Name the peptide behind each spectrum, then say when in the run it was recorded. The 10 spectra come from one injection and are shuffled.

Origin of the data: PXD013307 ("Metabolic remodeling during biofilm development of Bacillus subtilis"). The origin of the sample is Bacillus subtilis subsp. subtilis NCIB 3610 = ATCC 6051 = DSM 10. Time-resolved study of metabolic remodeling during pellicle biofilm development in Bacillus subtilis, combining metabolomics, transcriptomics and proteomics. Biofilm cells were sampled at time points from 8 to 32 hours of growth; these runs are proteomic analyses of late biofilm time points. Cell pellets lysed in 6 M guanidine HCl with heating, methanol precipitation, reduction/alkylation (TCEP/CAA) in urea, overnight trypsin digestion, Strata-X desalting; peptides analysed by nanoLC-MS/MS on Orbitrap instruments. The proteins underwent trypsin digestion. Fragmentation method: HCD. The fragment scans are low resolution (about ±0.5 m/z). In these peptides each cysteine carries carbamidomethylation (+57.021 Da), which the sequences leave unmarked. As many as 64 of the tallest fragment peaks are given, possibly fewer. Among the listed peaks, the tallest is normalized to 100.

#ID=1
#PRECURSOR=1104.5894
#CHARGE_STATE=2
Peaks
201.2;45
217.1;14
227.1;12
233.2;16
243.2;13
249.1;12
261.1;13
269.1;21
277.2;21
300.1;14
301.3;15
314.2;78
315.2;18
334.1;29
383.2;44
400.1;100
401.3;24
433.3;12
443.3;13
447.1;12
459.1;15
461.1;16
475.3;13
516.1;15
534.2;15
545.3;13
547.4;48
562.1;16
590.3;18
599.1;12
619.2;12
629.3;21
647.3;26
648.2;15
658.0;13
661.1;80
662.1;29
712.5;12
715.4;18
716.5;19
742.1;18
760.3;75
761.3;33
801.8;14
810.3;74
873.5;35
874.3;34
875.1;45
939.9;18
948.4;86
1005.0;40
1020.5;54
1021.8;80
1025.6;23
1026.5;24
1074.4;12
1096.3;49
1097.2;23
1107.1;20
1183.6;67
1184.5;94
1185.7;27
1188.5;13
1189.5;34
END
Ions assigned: 201.2 b2, 314.2 b3, 400.1 y3, 401.3 y3 13C, 433.3 a4, 443.3 b4-H2O, 461.1 b4, 547.4 y4, 590.3 b5, 619.2 a6, 629.3 b6-H2O, 647.3 b6, 648.2 b6 13C, 661.1 y5 or y10++, 760.3 y6 or b7, 810.3 y13++, 873.5 y7, 948.4 y15++, 1020.5 y8, 1025.6 b9, 1183.6 y9, 1188.5 b10
Best hit: SLIFEGLQHYFIVNFPQR (very strong, 99%)
Recorded at 62.8 min

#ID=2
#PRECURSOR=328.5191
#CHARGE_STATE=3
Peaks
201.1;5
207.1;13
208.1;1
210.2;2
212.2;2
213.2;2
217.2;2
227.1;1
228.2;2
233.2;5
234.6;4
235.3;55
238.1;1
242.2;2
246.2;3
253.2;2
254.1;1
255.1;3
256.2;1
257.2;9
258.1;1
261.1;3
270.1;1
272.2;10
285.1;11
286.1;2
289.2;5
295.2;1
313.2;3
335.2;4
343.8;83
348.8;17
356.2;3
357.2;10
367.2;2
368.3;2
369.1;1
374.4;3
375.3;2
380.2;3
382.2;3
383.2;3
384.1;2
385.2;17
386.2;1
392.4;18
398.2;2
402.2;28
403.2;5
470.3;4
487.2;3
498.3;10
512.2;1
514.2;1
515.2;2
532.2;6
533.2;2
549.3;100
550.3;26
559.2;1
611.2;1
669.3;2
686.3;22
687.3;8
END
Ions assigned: 201.1 b2, 272.2 y2-NH3, 289.2 y2, 343.8 y5++, 385.2 y3-NH3, 386.2 y3-NH3 13C, 392.4 y6++, 402.2 y3, 403.2 y3 13C, 549.3 y4, 550.3 y4 13C, 686.3 y5, 687.3 y5 13C
Best hit: SIPHFLNR (very strong, 98%)
Recorded at 30.9 min

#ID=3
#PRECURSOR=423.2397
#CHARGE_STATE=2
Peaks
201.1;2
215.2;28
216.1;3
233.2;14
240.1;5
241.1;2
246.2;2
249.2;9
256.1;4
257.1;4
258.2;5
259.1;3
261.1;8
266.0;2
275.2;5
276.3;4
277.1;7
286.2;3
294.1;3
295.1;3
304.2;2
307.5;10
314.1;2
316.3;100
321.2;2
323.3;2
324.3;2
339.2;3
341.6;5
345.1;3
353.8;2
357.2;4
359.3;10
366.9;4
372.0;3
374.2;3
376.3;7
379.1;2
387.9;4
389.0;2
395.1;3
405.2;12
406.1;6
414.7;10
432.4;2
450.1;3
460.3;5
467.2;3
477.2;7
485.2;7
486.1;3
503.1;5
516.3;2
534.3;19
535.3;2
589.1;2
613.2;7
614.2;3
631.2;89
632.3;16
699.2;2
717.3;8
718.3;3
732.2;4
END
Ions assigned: 215.2 b2, 258.2 y2-NH3, 275.2 y2, 316.3 y6++, 359.3 y3-NH3, 376.3 y3, 477.2 y4, 516.3 y5-H2O, 534.3 y5, 535.3 y5 13C, 631.2 y6, 632.3 y6 13C
Best hit: ITPGTTQK (very strong, 99%)
Recorded at 16.3 min

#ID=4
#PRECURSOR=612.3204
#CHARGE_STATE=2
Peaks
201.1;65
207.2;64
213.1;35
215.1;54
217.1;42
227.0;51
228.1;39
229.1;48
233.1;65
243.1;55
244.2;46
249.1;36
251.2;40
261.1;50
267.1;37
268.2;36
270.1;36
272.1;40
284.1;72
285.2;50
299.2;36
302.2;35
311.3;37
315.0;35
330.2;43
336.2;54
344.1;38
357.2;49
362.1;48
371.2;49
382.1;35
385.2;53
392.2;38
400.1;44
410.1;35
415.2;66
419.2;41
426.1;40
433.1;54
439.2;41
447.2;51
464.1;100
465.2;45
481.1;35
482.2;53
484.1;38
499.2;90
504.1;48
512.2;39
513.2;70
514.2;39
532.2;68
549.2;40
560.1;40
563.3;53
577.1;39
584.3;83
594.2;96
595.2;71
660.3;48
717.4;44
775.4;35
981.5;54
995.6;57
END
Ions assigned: 229.1 y2, 233.1 a2, 261.1 b2, 344.1 y3, 362.1 b3, 433.1 b4, 532.2 b5, 660.3 b6, 717.4 b7, 995.6 b9
Best hit: IFTAVQGYDIP (very strong, 99%)
Recorded at 50.8 min

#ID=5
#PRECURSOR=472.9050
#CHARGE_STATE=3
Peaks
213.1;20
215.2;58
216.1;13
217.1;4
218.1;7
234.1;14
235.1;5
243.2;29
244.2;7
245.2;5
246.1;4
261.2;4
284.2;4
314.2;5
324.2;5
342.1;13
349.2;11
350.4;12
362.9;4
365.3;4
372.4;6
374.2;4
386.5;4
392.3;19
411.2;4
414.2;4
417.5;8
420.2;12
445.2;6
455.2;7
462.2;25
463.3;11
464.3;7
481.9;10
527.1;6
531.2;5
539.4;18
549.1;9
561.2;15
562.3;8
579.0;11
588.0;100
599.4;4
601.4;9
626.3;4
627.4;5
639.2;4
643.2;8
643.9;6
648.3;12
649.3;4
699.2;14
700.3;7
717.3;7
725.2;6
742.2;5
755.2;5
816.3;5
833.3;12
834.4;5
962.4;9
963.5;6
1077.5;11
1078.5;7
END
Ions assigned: 215.2 a2, 234.1 y2, 243.2 b2, 392.3 y10+++, 417.5 y7++, 420.2 y3, 455.2 b4, 481.9 y8++, 539.4 y9++, 549.1 y4, 579.0 y10-H2O++, 588.0 y10++, 648.3 y5, 649.3 y5 13C, 833.3 y7, 834.4 y7 13C, 962.4 y8, 963.5 y8 13C, 1077.5 y9, 1078.5 y9 13C
Best hit: LEPDEGKVEWSK (very strong, 99%)
Recorded at 26.5 min

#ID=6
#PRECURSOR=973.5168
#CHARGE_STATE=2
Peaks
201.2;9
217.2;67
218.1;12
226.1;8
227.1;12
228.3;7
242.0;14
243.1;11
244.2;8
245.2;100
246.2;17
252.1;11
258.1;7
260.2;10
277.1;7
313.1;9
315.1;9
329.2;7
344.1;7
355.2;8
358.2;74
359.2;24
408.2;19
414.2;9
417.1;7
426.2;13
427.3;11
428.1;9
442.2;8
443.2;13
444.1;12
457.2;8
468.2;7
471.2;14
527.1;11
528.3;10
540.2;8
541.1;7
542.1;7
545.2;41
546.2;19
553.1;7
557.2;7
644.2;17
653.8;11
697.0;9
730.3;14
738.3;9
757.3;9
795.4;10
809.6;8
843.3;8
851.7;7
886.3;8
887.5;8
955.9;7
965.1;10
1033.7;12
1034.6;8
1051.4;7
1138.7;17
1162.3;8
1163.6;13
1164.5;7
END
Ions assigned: 217.2 a2, 227.1 b2-H2O, 245.2 b2, 277.1 y2-NH3, 358.2 b3, 359.2 b3 13C, 408.2 y3, 443.2 a4, 471.2 b4, 527.1 y4-H2O, 545.2 y4, 546.2 y4 13C, 644.2 y5, 738.3 y12++, 757.3 y6, 851.7 y14++, 886.3 y7, 1033.7 y8, 1034.6 y8 13C, 1162.3 y9
Best hit: MILIQNAEFELVHNFK (very strong, 99%)
Recorded at 55.6 min

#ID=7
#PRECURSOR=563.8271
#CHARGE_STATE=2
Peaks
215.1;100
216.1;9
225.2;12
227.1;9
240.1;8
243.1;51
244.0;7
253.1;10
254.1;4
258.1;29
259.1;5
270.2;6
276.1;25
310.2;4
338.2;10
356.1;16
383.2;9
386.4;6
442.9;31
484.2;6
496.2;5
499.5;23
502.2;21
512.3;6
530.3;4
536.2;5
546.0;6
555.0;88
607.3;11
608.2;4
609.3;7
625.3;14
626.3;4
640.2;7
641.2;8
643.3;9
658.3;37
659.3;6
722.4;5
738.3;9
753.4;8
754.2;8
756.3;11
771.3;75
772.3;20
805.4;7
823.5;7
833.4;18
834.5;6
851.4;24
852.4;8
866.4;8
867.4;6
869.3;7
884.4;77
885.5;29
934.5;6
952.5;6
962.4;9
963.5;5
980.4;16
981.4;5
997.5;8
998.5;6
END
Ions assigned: 215.1 a2, 225.2 b2-H2O, 243.1 b2, 258.1 y2-H2O, 276.1 y2, 338.2 b3-H2O, 356.1 b3, 442.9 y7++, 484.2 y4-H2O, 499.5 y8++, 502.2 y4, 555.0 precursor-H2O++, 607.3 b5-H2O, 608.2 b5-H2O 13C, 625.3 b5, 626.3 b5 13C, 640.2 y5-H2O, 641.2 y5-NH3, 658.3 y5, 659.3 y5 13C, 722.4 b6, 753.4 y6-H2O, 771.3 y6, 772.3 y6 13C, 823.5 a7, 833.4 b7-H2O, 851.4 b7, 852.4 b7 13C, 866.4 y7-H2O, 884.4 y7, 885.5 y7 13C, 952.5 a8, 962.4 b8-H2O, 980.4 b8, 981.4 b8 13C, 997.5 y8, 998.5 y8 13C
Best hit: ELIIRPEEK (very strong, 99%)
Recorded at 26.8 min

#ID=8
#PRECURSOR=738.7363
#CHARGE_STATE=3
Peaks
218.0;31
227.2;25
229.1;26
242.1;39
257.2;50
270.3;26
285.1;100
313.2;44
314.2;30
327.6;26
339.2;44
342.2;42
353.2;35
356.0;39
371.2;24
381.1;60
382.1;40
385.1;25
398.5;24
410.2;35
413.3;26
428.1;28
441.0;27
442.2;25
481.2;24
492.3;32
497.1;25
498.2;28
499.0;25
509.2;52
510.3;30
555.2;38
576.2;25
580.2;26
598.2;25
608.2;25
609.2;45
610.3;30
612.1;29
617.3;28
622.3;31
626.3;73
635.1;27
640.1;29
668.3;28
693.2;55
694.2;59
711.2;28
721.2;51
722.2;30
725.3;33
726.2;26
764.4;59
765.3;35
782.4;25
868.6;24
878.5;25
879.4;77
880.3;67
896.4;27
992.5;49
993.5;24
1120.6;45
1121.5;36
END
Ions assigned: 218.0 y2, 285.1 b3, 356.0 b4, 381.1 y3, 410.2 b5-NH3, 509.2 y4, 555.2 b6, 576.2 b13++, 598.2 a7, 608.2 b7-H2O, 612.1 b14++, 622.3 y5, 626.3 b7, 668.3 b15++, 693.2 y6, 725.3 b8, 764.4 y7, 765.3 y7 13C, 782.4 b9, 878.5 b10-NH3, 879.4 y8, 992.5 y9, 993.5 y9 13C, 1120.6 y11, 1121.5 y11 13C
Best hit: NGIAAQAVGIAQGALDAALQYAK (very strong, 99%)
Recorded at 70.1 min

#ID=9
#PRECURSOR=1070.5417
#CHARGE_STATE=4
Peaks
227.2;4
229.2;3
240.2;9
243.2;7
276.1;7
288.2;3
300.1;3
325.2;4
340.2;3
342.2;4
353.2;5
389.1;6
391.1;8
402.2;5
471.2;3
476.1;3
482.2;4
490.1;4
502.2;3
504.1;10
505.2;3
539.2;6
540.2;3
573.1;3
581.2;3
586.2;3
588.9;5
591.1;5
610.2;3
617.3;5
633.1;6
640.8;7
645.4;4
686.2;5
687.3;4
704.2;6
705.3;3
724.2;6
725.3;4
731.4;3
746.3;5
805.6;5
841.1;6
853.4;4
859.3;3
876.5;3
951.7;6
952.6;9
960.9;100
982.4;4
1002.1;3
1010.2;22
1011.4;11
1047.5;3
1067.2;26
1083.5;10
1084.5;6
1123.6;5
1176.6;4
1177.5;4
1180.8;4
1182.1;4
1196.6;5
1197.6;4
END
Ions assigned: 288.2 y2, 402.2 y3, 490.1 b4, 539.2 y4, 591.1 b5, 610.2 y5, 704.2 b6, 853.4 y7, 960.9 y17++ or b16++, 982.4 y8, 1010.2 y18++, 1047.5 b9, 1083.5 y9, 1084.5 y9 13C, 1176.6 b10, 1196.6 y10, 1197.6 y10 13C
Best hit: LFNDTITNQELLELDCDILVPAAIENQITEENAHNIR (very strong, 99%)
Recorded at 67.6 min

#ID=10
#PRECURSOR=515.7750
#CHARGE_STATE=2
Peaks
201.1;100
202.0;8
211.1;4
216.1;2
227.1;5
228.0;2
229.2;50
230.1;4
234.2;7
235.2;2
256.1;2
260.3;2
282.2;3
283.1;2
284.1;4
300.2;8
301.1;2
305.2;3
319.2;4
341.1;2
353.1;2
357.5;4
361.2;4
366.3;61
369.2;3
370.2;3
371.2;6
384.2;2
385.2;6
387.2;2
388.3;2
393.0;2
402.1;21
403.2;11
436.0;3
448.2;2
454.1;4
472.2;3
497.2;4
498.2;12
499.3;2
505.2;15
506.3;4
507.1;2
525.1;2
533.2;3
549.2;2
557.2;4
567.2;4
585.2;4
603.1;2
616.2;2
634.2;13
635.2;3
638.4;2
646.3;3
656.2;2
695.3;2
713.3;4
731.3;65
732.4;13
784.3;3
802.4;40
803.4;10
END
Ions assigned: 201.1 a2, 211.1 b2-H2O, 229.2 b2, 260.3 y2, 282.2 b3-H2O, 300.2 b3, 361.2 y3, 366.3 y7++, 369.2 a4, 402.1 y8++, 448.2 y4, 498.2 a5, 505.2 y5, 506.3 y5 13C, 634.2 y6, 635.2 y6 13C, 713.3 y7-H2O, 731.3 y7, 732.4 y7 13C, 784.3 y8-H2O, 802.4 y8, 803.4 y8 13C
Best hit: DIAPEGSTLK (very strong, 99%)
Recorded at 25.7 min